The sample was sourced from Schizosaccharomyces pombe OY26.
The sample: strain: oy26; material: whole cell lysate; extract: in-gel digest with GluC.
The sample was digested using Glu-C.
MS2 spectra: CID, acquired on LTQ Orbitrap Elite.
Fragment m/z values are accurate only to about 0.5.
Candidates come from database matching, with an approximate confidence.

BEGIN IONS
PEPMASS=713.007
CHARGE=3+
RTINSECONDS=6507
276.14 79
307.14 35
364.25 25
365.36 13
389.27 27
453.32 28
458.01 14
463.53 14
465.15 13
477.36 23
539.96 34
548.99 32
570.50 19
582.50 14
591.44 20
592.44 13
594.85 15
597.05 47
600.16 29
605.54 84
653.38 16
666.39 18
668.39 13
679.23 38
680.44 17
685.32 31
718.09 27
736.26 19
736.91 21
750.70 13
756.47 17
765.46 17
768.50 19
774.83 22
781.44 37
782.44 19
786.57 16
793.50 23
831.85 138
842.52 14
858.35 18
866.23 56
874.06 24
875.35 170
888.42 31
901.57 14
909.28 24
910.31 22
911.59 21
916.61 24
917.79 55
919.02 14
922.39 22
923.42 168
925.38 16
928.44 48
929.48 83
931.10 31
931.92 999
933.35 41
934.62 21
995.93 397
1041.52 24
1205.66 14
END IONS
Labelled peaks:
276.14 y2+
389.27 y3+
548.99 b10++
605.54 b11++
685.32 b7+
781.44 y6+
782.44 y6+ 13C
793.50 b14++
875.35 b15++
922.39 b16-H2O++
928.44 y7+
931.92 b16++
933.35 b9+
995.93 b17++
1041.52 y8+
Top hit: ARGGPMDTFYLFDNYIKE
How sure: high
Alternative assignments: nothing close
Modified residues: none | Theoretical neutral mass: 2135.9986 Da | Share of listed intensity explained: 59% | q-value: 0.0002 | Taxon: Schizosaccharomyces pombe | Neutral mass: 2135.999 Da